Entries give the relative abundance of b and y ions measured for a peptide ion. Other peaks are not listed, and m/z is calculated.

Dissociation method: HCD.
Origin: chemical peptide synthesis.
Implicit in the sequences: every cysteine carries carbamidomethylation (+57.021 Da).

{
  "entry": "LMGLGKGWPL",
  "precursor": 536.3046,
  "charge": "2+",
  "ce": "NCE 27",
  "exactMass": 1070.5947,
  "productMz": [132.102, 229.155, 245.132, 302.153, 415.237, 470.757, 472.259, 479.763, 657.375, 770.456, 827.477, 843.455, 958.518],
  "I": [80, 519, 280, 140, 40, 70, 20, 90, 240, 60, 999, 320, 190],
  "ann": ["y1", "y2", "b2", "b3", "b4", "b9(2+)", "b5", "y9(2+)", "b7", "y7", "y8", "b8", "y9"]
}

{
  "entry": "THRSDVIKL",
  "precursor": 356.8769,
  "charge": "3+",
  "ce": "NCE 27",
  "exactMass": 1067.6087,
  "productMz": [132.102, 198.111, 239.114, 241.627, 260.197, 299.141, 348.675, 373.281, 395.215, 405.217, 415.758, 469.264, 472.349, 482.247, 484.288, 587.376, 597.274, 696.342, 809.426],
  "I": [609, 70, 160, 30, 450, 999, 470, 90, 40, 130, 140, 100, 50, 10, 230, 10, 739, 989, 370],
  "ann": ["y1", "b3(2+)", "b2", "b4(2+)", "y2", "b5(2+)", "b6(2+)", "y3", "b3", "b7(2+)", "y7(2+)", "b8(2+)", "y4", "b4", "y8(2+)", "y5", "b5", "b6", "b7"]
}

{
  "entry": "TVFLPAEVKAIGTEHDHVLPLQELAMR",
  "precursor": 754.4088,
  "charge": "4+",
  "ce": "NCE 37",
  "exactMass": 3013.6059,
  "productMz": [175.119, 201.123, 306.159, 348.192, 377.197, 479.263, 490.281, 619.323, 653.869, 747.382, 779.912, 799.437, 819.769, 852.120, 857.477, 860.466, 923.478, 957.519, 980.009, 1015.528, 1070.603, 1079.576, 1129.110, 1169.693, 1193.631, 1229.150, 1277.676, 1306.730, 1421.757, 1558.816, 1845.949],
  "I": [170, 779, 50, 260, 90, 60, 140, 100, 50, 140, 40, 170, 20, 180, 30, 90, 200, 999, 190, 290, 559, 250, 90, 210, 40, 40, 130, 170, 90, 40, 30],
  "ann": ["y1", "b2", "y2", "b3", "y3", "y8(2+)", "y4", "y5", "y11(2+)", "y6", "y13(2+)", "b22(3+)", "y22(3+)", "y23(3+)", "b8", "y7", "b17(2+)", "y8", "y17(2+)", "y18(2+)", "y9", "y19(2+)", "y20(2+)", "b11", "y21(2+)", "y22(2+)", "y23(2+)", "y11", "y12", "y13", "b17"]
}

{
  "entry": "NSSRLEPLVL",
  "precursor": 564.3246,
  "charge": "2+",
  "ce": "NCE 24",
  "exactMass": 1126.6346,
  "productMz": [132.102, 202.082, 231.170, 392.701, 441.307, 449.243, 498.777, 558.299, 687.342, 784.395, 897.479, 926.567, 996.547],
  "I": [110, 20, 250, 160, 140, 360, 669, 10, 300, 20, 999, 20, 210],
  "ann": ["y1", "b2", "y2", "b7(2+)", "y4", "b8(2+)", "b9(2+)", "b5", "b6", "b7", "b8", "y8", "b9"]
}

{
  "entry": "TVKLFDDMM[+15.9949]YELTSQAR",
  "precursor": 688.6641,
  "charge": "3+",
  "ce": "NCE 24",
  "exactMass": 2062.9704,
  "productMz": [175.119, 201.123, 246.156, 281.651, 374.215, 442.302, 461.247, 475.736, 484.246, 549.254, 557.763, 562.294, 589.371, 623.284, 630.786, 675.378, 695.307, 704.398, 751.849, 802.373, 804.421, 819.425, 932.434, 950.465, 967.484, 1097.501, 1114.520, 1260.564, 1389.606],
  "I": [73, 146, 97, 24, 171, 73, 487, 97, 97, 341, 146, 999, 122, 24, 122, 999, 317, 97, 97, 73, 560, 171, 122, 317, 536, 244, 73, 24, 97],
  "ann": ["y1", "b2", "y2", "y5(2+)", "y3", "b4", "y4", "b8(2+)", "y8(2+)", "b9(2+)", "y9(2+)", "y5", "b5", "y10(2+)", "b10(2+)", "y6", "b11(2+)", "b6", "b12(2+)", "b13(2+)", "y7", "b7", "y15(2+)", "b8", "y8", "b9", "y9", "b10", "b11"]
}

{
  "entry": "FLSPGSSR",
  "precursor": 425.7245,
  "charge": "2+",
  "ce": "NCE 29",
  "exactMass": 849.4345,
  "productMz": [175.119, 252.132, 261.160, 295.648, 348.192, 349.183, 406.204, 503.257, 590.289, 703.373],
  "I": [40, 300, 300, 100, 50, 40, 170, 599, 999, 90],
  "ann": ["y1", "y5(2+)", "b2", "y6(2+)", "b3", "y3", "y4", "y5", "y6", "y7"]
}

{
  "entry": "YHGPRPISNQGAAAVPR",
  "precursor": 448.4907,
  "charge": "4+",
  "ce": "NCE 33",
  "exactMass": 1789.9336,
  "productMz": [175.119, 257.161, 272.172, 301.130, 358.151, 371.240, 384.197, 411.224, 442.277, 454.741, 511.762, 513.314, 575.791, 584.352, 604.302, 639.821, 641.373, 675.339, 821.442, 908.474, 1022.517],
  "I": [350, 30, 539, 609, 40, 360, 30, 220, 709, 140, 430, 999, 150, 210, 340, 130, 150, 30, 30, 80, 100],
  "ann": ["y1", "y5(2+)", "y2", "b2", "b3", "y3", "b10(3+)", "b7(2+)", "y4", "b8(2+)", "b9(2+)", "y5", "b10(2+)", "y6", "b11(2+)", "b12(2+)", "y7", "b13(2+)", "b7", "b8", "b9"]
}

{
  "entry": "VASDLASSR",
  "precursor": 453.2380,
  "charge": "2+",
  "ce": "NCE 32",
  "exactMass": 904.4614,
  "productMz": [171.113, 175.119, 258.145, 262.151, 267.156, 349.183, 373.172, 420.220, 533.304, 648.331, 735.363, 806.400],
  "I": [330, 160, 30, 50, 10, 170, 30, 380, 519, 210, 999, 490],
  "ann": ["b2", "y1", "b3", "y2", "y5(2+)", "y3", "b4", "y4", "y5", "y6", "y7", "y8"]
}

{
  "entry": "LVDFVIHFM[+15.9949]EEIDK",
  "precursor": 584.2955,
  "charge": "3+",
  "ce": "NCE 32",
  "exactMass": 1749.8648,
  "productMz": [147.113, 213.160, 262.140, 328.187, 375.224, 475.255, 504.266, 532.740, 574.324, 589.282, 633.309, 638.816, 712.350, 769.863, 780.344, 819.398, 927.413, 1064.472, 1177.556, 1276.624, 1376.656],
  "I": [270, 500, 380, 100, 140, 80, 80, 420, 30, 330, 40, 170, 270, 999, 100, 240, 320, 410, 170, 30, 10],
  "ann": ["y1", "b2", "y2", "b3", "y3", "b4", "y4", "y8(2+)", "b5", "y9(2+)", "y5", "y10(2+)", "y11(2+)", "y12(2+)", "y6", "y13(2+)", "y7", "y8", "y9", "y10", "b11"]
}

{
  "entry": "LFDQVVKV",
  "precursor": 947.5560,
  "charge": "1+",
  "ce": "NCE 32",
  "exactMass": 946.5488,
  "productMz": [246.181, 261.160, 345.250, 376.187, 444.318, 504.245, 572.377, 603.314, 687.404, 702.382, 830.477],
  "I": [370, 559, 210, 470, 140, 999, 130, 859, 120, 270, 30],
  "ann": ["y2", "b2", "y3", "b3", "y4", "b4", "y5", "b5", "y6", "b6", "b7"]
}

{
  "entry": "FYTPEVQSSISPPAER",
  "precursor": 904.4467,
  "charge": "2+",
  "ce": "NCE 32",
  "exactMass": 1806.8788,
  "productMz": [175.119, 304.162, 311.139, 412.187, 472.251, 569.304, 656.336, 698.857, 737.350, 749.381, 769.420, 856.452, 943.484, 1071.543, 1170.611, 1299.654, 1396.707, 1497.754],
  "I": [170, 60, 450, 160, 110, 859, 719, 390, 30, 130, 260, 430, 929, 999, 509, 160, 929, 180],
  "ann": ["y1", "y2", "b2", "b3", "y4", "y5", "y6", "y13(2+)", "b6", "y14(2+)", "y7", "y8", "y9", "y10", "y11", "y12", "y13", "y14"]
}

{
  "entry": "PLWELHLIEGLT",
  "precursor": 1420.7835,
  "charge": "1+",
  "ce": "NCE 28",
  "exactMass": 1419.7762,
  "productMz": [526.266, 639.350, 776.409, 782.441, 889.493, 895.525, 1002.577, 1024.567, 1131.620, 1188.641, 1210.647, 1301.725],
  "I": [110, 190, 679, 310, 999, 110, 839, 40, 679, 380, 60, 929],
  "ann": ["b4", "b5", "b6", "y7", "b7", "y8", "b8", "y9", "b9", "b10", "y10", "b11"]
}

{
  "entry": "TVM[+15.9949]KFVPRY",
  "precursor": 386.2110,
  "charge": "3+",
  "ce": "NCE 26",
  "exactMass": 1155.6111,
  "productMz": [182.081, 201.123, 218.121, 267.655, 312.165, 348.159, 405.237, 435.235, 476.254, 478.755, 528.289, 534.303, 623.322, 681.372, 809.467],
  "I": [100, 100, 90, 10, 20, 20, 30, 999, 50, 410, 120, 130, 150, 230, 50],
  "ann": ["y1", "b2", "y3(2+)", "y4(2+)", "b5(2+)", "b3", "y6(2+)", "y3", "b4", "y7(2+)", "y8(2+)", "y4", "b5", "y5", "y6"]
}

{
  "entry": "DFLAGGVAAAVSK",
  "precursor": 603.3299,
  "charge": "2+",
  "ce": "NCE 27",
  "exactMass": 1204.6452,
  "productMz": [147.113, 234.145, 263.103, 333.213, 376.187, 404.250, 447.224, 472.282, 475.287, 504.245, 546.325, 561.267, 645.393, 660.335, 702.414, 731.372, 759.436, 830.473, 873.446, 943.557],
  "I": [10, 110, 989, 50, 599, 60, 140, 90, 80, 40, 220, 40, 70, 30, 200, 20, 999, 949, 20, 220],
  "ann": ["y1", "y2", "b2", "y3", "b3", "y4", "b4", "y11(2+)", "y5", "b5", "y6", "b6", "y7", "b7", "y8", "b8", "y9", "y10", "b10", "y11"]
}